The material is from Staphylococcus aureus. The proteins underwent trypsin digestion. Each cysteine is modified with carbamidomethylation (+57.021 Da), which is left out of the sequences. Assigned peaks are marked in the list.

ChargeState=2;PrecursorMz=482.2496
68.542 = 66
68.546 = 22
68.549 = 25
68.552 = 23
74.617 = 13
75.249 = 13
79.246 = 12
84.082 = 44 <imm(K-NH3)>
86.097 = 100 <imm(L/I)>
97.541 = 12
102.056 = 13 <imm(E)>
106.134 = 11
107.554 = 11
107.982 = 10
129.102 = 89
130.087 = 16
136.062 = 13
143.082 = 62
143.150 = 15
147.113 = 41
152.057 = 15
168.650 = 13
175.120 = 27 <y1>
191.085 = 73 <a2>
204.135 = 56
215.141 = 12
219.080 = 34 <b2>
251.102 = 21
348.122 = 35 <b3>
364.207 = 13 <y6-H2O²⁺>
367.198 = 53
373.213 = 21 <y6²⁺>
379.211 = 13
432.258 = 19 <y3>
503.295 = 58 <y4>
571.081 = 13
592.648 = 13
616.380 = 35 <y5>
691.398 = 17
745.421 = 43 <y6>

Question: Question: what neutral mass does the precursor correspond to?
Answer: In daltons, 962.485, from (m/z − 1.00728) × 2.

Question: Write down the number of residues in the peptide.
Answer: 8 residues long.

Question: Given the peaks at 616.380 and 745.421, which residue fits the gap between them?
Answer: Measured gap 129.041 versus residue mass 129.043: a match to glutamate (E).

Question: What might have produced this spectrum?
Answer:
* SMEIAKER: near certain, 99%

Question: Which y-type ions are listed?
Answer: y1, y3, y4, y5 and y6.